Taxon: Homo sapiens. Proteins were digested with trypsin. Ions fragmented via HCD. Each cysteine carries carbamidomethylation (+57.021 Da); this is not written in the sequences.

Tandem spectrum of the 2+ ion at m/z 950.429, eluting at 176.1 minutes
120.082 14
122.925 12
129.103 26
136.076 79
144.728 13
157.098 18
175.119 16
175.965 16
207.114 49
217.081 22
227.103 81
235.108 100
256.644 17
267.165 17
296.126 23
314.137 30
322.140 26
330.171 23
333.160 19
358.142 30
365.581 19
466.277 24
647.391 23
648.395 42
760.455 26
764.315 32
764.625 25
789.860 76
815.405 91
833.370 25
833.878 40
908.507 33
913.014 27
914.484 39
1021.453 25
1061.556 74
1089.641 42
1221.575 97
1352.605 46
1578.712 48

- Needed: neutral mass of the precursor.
  Using (m/z − 1.00728) × 2, the mass is 1898.843 Da.

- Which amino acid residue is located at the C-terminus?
  It is lysine (K).

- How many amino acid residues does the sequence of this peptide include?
  Length: 15 residues.

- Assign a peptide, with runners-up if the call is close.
  YASPEMCFVFSDRYK (confident)

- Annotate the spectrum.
  immonium F at 120.08, y1-H2O at 129.10, immonium Y at 136.08, a2 at 207.11, int(PE) at 227.10, b2 at 235.11, int(SPE-H2O) at 296.13, int(SPE) at 314.14, b3 at 322.14, int(PEM) at 358.14, y3 at 466.28, int(PEMCFV) at 764.32, y12 2+ at 789.86, y6 at 815.41, y13 2+ at 833.37, y13 2+ isotope at 833.88, y9 at 1221.58, y10 at 1352.61, y12 at 1578.71